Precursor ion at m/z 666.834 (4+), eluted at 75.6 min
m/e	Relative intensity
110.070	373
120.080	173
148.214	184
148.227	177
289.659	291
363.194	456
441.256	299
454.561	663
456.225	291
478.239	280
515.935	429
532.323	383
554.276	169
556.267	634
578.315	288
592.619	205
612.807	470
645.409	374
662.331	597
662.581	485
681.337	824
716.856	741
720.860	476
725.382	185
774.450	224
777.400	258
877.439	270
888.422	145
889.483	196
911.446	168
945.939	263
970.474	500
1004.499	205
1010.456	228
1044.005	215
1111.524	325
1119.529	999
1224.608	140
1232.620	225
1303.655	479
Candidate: RVLYLEDDDIAHIAEGEFHIH[Oxidation]R
Posterior probability: 65%
Not ruled out: RVLYLEDDDIAHIAEGEFH[Oxidation]IHR (5%); something unlisted (30%)
These differ only in where the modification sits.
Observed mass: 2663.307 Da
Assignments for the leading candidate:
y(3): 441.256
y(4): 578.315
y(4)^2+: 289.659
y(5): 725.382
y(5)^2+: 363.194
y(7): 911.446
y(7)^2+: 456.225
y(9): 1111.524
y(9)^2+: 556.267
y(10): 1224.608
y(10)^2+: 612.807
y(11)^2+: 681.337
y(11)^3+: 454.561
y(12)^2+: 716.856
y(12)^3+: 478.239
y(13)^3+: 515.935
y(14)^3+: 554.276
y(15)^2+: 888.422
y(15)^3+: 592.619
y(16)^2+: 945.939
y(17)^2+: 1010.456
b(4): 532.323
b(5): 645.409
b(6): 774.450
b(7): 889.483
b(8): 1004.499
b(9): 1119.529
b(10): 1232.620
b(11): 1303.655
b(12)^2+: 720.860
b(13)^2+: 777.400
b(15)^2+: 877.439
b(17)^2+: 970.474
b(18)^2+: 1044.005
b(2)-NH3^2+: 120.080
precursor-H2O^4+: 662.331
precursor-NH3^4+: 662.581
H immonium: 110.070

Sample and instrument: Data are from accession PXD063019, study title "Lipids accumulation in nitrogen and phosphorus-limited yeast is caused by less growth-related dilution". Species in the dataset: Yarrowia lipolytica and Rhodotorula toruloides. The peptides come from proteins digested with trypsin. The spectra were recorded with HCD fragmentation.